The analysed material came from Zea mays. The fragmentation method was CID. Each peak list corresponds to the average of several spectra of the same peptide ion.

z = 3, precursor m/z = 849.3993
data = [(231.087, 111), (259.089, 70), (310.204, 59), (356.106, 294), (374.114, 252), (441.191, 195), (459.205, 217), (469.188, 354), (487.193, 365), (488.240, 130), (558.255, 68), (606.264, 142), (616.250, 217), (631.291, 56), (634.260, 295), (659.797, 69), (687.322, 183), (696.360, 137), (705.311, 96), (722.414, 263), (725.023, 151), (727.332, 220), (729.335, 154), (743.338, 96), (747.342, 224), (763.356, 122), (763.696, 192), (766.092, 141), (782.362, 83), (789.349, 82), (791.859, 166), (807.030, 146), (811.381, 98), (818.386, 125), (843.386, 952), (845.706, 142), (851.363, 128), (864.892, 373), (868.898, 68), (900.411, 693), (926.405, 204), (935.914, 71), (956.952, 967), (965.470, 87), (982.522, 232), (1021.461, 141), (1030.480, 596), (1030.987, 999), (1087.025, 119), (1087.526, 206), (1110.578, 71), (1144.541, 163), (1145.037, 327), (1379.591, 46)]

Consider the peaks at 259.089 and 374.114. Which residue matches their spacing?
The gap equals 115.025 and corresponds to aspartate (D), which has a residue mass of 115.027.

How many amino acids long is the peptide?
A total of 21 residues.

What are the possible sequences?
EEDLFLAFQHFDKDDSGYITR 0.99

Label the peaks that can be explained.
b2: 259.09
b3-H2O: 356.11
b3: 374.11
a4: 459.21
b4-H2O: 469.19
b4: 487.19
a5: 606.26
b5-H2O: 616.25
b5: 634.26
y6: 696.36
y18+++: 725.02
y12++: 727.33
b6-H2O: 729.34
b6: 747.34
y19+++: 763.36
y19+++ isotope: 763.70
y13-H2O++: 782.36
y7: 811.38
b7: 818.39
parent-H2O+++: 843.39
y14++: 864.89
y15++: 900.41
y8: 926.41
y16++: 956.95
y17-H2O++: 1021.46
y17++: 1030.48
y17++ isotope: 1030.99
y18++: 1087.03
y18++ isotope: 1087.53
y19++: 1144.54
y19++ isotope: 1145.04